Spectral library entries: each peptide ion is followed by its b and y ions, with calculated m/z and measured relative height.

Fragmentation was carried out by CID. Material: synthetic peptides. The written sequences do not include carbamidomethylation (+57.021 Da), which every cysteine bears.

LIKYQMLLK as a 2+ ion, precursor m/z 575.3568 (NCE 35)
> 227.175 3 <b2>
> 260.197 3 <y2>
> 355.270 2 <b3>
> 373.281 3 <y3>
> 462.273 100 <y7 2+>
> 502.304 2 <b8 2+>
> 504.321 6 <y4>
> 518.334 18 <b4>
> 632.380 11 <y5>
> 646.392 2 <b5>
> 777.433 7 <b6>
> 795.443 55 <y6>
> 890.517 5 <b7>
> 923.538 42 <y7>
> 1003.601 9 <b8>

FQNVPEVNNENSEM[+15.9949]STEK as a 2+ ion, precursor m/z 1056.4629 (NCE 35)
> 377.203 4 <y3>
> 390.177 34 <b3>
> 464.235 12 <y4>
> 489.246 82 <b4>
> 586.298 4 <b5>
> 611.271 6 <y5>
> 649.762 2 <y11 2+>
> 699.296 6 <y12 2+>
> 715.341 8 <b6>
> 740.313 18 <y6>
> 763.817 8 <y13 2+>
> 812.344 38 <y14 2+>
> 814.409 20 <b7>
> 827.345 8 <y7>
> 928.452 18 <b8>
> 941.388 22 <y8>
> 982.929 10 <y17 2+>
> 1171.538 4 <b10>
> 1184.474 16 <y10>
> 1285.581 8 <b11>
> 1298.516 48 <y11>
> 1397.585 2 <y12>
> 1526.628 8 <y13>
> 1623.680 100 <y14>
> 1836.792 6 <y16>

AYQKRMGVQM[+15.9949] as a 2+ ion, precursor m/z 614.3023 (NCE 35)
> 235.108 17 <b2>
> 294.112 12 <y2>
> 363.166 10 <b3>
> 393.180 10 <y3>
> 433.223 5 <y7 2+>
> 450.202 7 <y4>
> 467.750 7 <b8 2+>
> 491.261 5 <b4>
> 497.252 43 <y8 2+>
> 531.779 100 <b9 2+>
> 578.784 31 <y9 2+>
> 581.242 21 <y5>
> 647.362 29 <b5>
> 737.343 57 <y6>
> 778.403 21 <b6>
> 835.424 17 <b7>
> 865.438 36 <y7>
> 934.493 62 <b8>
> 993.497 14 <y8>
> 1062.551 38 <b9>

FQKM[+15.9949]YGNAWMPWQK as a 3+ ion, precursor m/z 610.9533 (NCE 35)
> 276.134 9 <b2>
> 279.655 3 <y4 2+>
> 345.176 4 <y5 2+>
> 357.668 2 <b5 2+>
> 386.178 2 <b6 2+>
> 404.229 1 <b3>
> 438.215 9 <y6 2+>
> 443.200 4 <b7 2+>
> 461.251 5 <y3>
> 473.734 2 <y7 2+>
> 478.718 17 <b8 2+>
> 530.755 1 <y8 2+>
> 551.265 3 <b4>
> 558.303 100 <y4>
> 559.266 29 <y9 2+>
> 571.758 28 <b9 2+>
> 637.278 23 <b10 2+>
> 640.798 2 <y10 2+>
> 685.805 1 <b11 2+>
> 689.344 53 <y5>
> 714.328 3 <b5>
> 771.349 5 <b6>
> 778.363 39 <y12 2+>
> 842.392 8 <y13 2+>
> 875.423 37 <y6>
> 885.392 3 <b7>
> 946.460 8 <y7>
> 956.429 9 <b8>
> 1060.503 2 <y8>
> 1117.525 1 <y9>
> 1273.549 2 <b10>

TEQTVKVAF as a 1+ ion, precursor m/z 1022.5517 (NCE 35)
> 359.156 6 <b3>
> 460.204 3 <b4>
> 464.287 15 <y4>
> 559.272 22 <b5>
> 563.355 3 <y5>
> 687.367 4 <b6>
> 786.436 100 <b7>
> 792.461 5 <y7>
> 857.473 48 <b8>

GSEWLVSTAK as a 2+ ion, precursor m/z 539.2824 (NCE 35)
> 218.150 4 <y2>
> 274.103 6 <b3>
> 319.198 24 <y3>
> 406.230 100 <y4>
> 460.183 18 <b4>
> 467.256 18 <y8 2+>
> 505.298 63 <y5>
> 510.772 9 <y9 2+>
> 573.267 42 <b5>
> 618.382 46 <y6>
> 672.335 72 <b6>
> 759.367 21 <b7>
> 804.461 49 <y7>
> 860.415 4 <b8>
> 931.452 5 <b9>
> 933.504 8 <y8>

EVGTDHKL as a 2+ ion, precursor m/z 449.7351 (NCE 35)
> 335.680 100 <y6 2+>
> 384.188 15 <b7 2+>
> 385.214 15 <y7 2+>
> 397.256 15 <y3>
> 670.352 38 <y6>

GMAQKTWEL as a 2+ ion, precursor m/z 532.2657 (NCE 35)
> 189.069 16 <b2>
> 260.106 13 <b3>
> 261.145 10 <y2>
> 388.165 21 <b4>
> 402.197 5 <b7 2+>
> 438.235 55 <y7 2+>
> 447.224 13 <y3>
> 466.718 100 <b8 2+>
> 503.755 8 <y8 2+>
> 516.260 20 <b5>
> 548.271 10 <y4>
> 617.308 13 <b6>
> 676.366 30 <y5>
> 803.387 42 <b7>
> 804.425 41 <y6>
> 875.462 38 <y7>
> 932.429 56 <b8>

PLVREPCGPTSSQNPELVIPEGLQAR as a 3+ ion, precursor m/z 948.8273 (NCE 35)
> 385.711 2 <y7 2+>
> 426.723 1 <b7 2+>
> 442.253 1 <y8 2+>
> 466.314 3 <b4>
> 487.299 1 <y4>
> 503.761 1 <b9 2+>
> 544.320 6 <y5>
> 595.356 4 <b5>
> 597.800 1 <b11 2+>
> 661.377 6 <y12 2+>
> 673.363 3 <y6>
> 692.409 1 <b6>
> 705.346 5 <b13 2+>
> 718.399 2 <y13 2+>
> 762.367 23 <b14 2+>
> 770.416 100 <y7>
> 782.428 2 <y14 2+>
> 810.894 2 <b15 2+>
> 825.944 4 <y15 2+>
> 852.440 12 <b7>
> 869.460 3 <y16 2+>
> 875.415 14 <b16 2+>
> 883.500 40 <y8>
> 909.461 6 <b8>
> 919.984 3 <y17 2+>
> 931.957 31 <b17 2+>
> 968.510 1 <y18 2+>
> 981.491 48 <b18 2+>
> 982.568 25 <y9>
> 997.021 4 <y19 2+>
> 1006.514 1 <b9>
> 1038.033 85 <b19 2+>
> 1086.560 1 <b20 2+>
> 1095.652 8 <y10>
> 1107.562 3 <b10>
> 1125.563 6 <y21 2+>
> 1151.081 7 <b21 2+>
> 1190.084 2 <y22 2+>
> 1194.594 4 <b11>
> 1224.695 4 <y11>
> 1236.134 3 <b23 2+>
> 1268.135 2 <y23 2+>
> 1281.626 2 <b12>
> 1300.163 1 <b24 2+>
> 1317.669 2 <y24 2+>
> 1321.747 22 <y12>
> 1335.681 2 <b25 2+>
> 1409.684 6 <b13>
> 1435.790 3 <y13>
> 1523.727 12 <b14>

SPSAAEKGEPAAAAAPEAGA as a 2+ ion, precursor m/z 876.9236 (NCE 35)
> 444.209 53 <y5>
> 515.246 21 <y6>
> 543.241 2 <b6>
> 584.286 2 <b13 2+>
> 586.283 6 <y7>
> 619.804 4 <b14 2+>
> 655.323 10 <b15 2+>
> 657.320 12 <y8>
> 671.336 3 <b7>
> 703.849 1 <b16 2+>
> 728.357 8 <y9>
> 768.370 11 <b17 2+>
> 799.394 3 <y10>
> 803.889 28 <b18 2+>
> 832.400 16 <b19 2+>
> 833.408 1 <y19 2+>
> 857.400 40 <b9>
> 896.447 32 <y11>
> 1025.490 11 <y12>
> 1082.511 5 <y13>
> 1096.527 15 <b12>
> 1167.564 16 <b13>
> 1210.606 4 <y14>
> 1238.601 30 <b14>
> 1309.638 100 <b15>
> 1339.649 2 <y15>
> 1410.686 1 <y16>